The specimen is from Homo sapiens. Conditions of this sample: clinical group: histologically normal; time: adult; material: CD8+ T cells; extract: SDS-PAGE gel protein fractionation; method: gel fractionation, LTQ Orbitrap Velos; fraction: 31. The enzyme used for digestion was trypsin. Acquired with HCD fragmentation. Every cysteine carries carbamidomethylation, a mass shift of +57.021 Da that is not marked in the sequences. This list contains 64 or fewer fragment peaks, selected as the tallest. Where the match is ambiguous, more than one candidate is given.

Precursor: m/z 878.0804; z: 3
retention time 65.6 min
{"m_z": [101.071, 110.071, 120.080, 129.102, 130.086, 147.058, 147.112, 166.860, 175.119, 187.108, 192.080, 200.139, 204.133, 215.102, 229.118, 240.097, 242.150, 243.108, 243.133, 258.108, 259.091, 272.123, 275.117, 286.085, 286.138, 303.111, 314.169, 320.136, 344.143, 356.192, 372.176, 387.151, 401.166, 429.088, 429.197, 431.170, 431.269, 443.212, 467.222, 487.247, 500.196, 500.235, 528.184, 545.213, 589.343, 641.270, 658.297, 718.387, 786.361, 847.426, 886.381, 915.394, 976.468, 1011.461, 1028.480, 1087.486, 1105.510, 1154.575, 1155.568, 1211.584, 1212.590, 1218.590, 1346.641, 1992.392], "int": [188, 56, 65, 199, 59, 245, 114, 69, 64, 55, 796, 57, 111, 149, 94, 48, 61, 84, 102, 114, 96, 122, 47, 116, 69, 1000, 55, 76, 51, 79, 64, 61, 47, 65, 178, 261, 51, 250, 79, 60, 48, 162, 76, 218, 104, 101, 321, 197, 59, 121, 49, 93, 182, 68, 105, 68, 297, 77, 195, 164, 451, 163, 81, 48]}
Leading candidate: (+43.01)-MQQNIQELEEQLEEEESARQK
Conf.: very strong
Mods: carbamylation on the N-terminus; Chemical formula: C106H174N32O44S; Bonds covered: 16 of 20; Protein: Myosin-9 (MYH9, P35579); Taxon: Homo sapiens; Order not shown by the fragments: M1-Q2, S17-A18, R19-Q20
Explained peaks: 101.07 imm(Q), 129.10 y1-H2O, 130.09 y1-NH3, 147.06 a1, 147.11 y1, 240.10 int. QE-H2O, 242.15 int. IQ, 243.11 int. QN, 243.13 int. EL, 258.11 int. QE, 259.09 int. EE, 275.12 a2, 286.09 b2-NH3, 303.11 b2, 356.19 int. QNI, 372.18 int. ELE, 387.15 int. EEQ, 431.17 b3, 431.27 y3, 500.24 int. QELE, 528.18 b4-NH3, 545.21 b4, 589.34 y5, 641.27 b5-NH3, 658.30 b5, 718.39 y6, 786.36 b6, 847.43 y7, 915.39 b7, 976.47 y8, 1011.46 b8-NH3, 1028.48 b8, 1105.51 y9, 1218.59 y10, 1346.64 y11